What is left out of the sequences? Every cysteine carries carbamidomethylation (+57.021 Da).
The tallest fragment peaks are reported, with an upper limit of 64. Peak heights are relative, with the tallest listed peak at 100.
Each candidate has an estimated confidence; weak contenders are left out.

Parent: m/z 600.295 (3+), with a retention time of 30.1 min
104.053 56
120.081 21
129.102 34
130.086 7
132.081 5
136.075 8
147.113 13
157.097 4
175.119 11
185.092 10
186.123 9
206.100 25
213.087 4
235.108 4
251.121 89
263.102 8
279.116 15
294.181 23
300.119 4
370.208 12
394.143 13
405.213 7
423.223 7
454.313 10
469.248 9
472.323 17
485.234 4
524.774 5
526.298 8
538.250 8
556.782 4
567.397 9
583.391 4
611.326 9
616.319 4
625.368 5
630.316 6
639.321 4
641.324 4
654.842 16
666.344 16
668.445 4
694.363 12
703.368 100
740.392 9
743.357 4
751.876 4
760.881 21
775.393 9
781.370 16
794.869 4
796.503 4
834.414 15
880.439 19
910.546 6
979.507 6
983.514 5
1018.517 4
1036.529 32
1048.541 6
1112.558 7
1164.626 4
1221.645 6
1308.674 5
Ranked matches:
1. MFDPSGKGVVN(deam)KDEFK - 99%
Modified residues: deamidation on N11
Formula: C80H123N19O26S
Calculated monoisotopic mass: 1797.8607 Da
Matched intensity: 78%
Bond coverage: 15 of 15
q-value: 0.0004
Taxon: Homo sapiens
Annotation:
147.113: y1+
294.181: y2+
423.223: y3+
538.250: y4+
666.344: y5+
781.370: y6+
880.439: y7+
979.507: y8+
1036.529: y9+
1164.626: y10+
1221.645: y11+
611.326: y11++
1308.674: y12+
654.842: y12++
703.368: y13++
469.248: y13+++
760.881: y14++
834.414: y15++
279.116: b2+
394.143: b3+
129.102: y1-H2O+
130.086: y1-NH3+
405.213: y3-H2O+
694.363: y13-H2O++
751.876: y14-H2O++
251.121: a2+
157.097: int(GV)
185.092: int(PS)
186.123: int(GK)
213.087: int(DP)
235.108: int(FD-CO)
263.102: int(FD)
300.119: int(DPS)
370.208: int(PSGK)
526.298: int(PSGKGV)
104.053: immonium M
120.081: immonium F

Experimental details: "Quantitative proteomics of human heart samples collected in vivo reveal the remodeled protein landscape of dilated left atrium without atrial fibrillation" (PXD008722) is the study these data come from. The biological source of the sample is Homo sapiens. Proteolysis: trypsin. Instrument: Q Exactive; fragmentation: HCD.